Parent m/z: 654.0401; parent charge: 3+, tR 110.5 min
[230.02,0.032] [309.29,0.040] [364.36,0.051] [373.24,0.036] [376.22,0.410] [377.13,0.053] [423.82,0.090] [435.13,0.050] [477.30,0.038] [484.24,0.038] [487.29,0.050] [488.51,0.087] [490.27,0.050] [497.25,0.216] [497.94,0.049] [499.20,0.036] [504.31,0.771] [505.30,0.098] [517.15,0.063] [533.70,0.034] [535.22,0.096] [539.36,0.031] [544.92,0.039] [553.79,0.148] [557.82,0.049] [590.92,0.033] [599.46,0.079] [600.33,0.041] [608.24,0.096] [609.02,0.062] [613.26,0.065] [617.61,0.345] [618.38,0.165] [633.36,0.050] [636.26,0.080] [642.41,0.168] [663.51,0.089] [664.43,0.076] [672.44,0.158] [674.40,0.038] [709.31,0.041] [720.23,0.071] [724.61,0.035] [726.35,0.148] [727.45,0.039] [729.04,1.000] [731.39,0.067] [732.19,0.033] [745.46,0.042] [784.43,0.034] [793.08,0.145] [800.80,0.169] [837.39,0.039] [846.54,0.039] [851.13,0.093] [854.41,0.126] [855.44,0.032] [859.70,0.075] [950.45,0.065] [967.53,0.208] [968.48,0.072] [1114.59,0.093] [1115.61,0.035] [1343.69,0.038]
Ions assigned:
309.29	y3 2+
373.24	y4 2+
376.22	y1
377.13	y1 iso1
423.82	y5 2+
484.24	b8 2+
487.29	y2-NH3
497.25	y6 2+
499.20	b4
504.31	y2
505.30	y2 iso1
553.79	y7 2+
557.82	b9 2+
608.24	b10 2+
613.26	b5
617.61	y8 2+ or y3
663.51	b11-H2O 2+
672.44	b11 2+
674.40	y9 2+
709.31	b6-NH3
726.35	b6
729.04	b12 2+
731.39	y10 2+
745.46	y4
793.08	b13 2+
837.39	b7-NH3
846.54	y5
851.13	y12-H2O 2+
854.41	b7
855.44	b7 iso1
950.45	b8-NH3
967.53	b8
968.48	b8 iso1
1114.59	b9
1115.61	b9 iso1
1343.69	b11
Peptide call: LQQENLQIFTQLQK[+229.1629]
Confidence: confident
Formula: C85[13C]4H147N22[15N]O26
Calculated monoisotopic mass: 1959.0992 Da
Bond coverage: 10 of 13
Protein match: Serine/threonine-protein kinase Nek9 (NEK9, Q8TD19)
Protein's organism: Homo sapiens
Residues the ladder does not order: L1-E4

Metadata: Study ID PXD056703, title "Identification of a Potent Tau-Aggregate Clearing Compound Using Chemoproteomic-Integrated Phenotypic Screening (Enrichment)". Source species: Homo sapiens. Recorded for this sample: strain: SH-SY5Y; material: cell lysate; extract: streptavidin enrichment of probe-labelled proteins. Digestion protease: trypsin. Setup: Orbitrap Fusion Lumos, CID. Fragment m/z values are accurate only to about 0.5.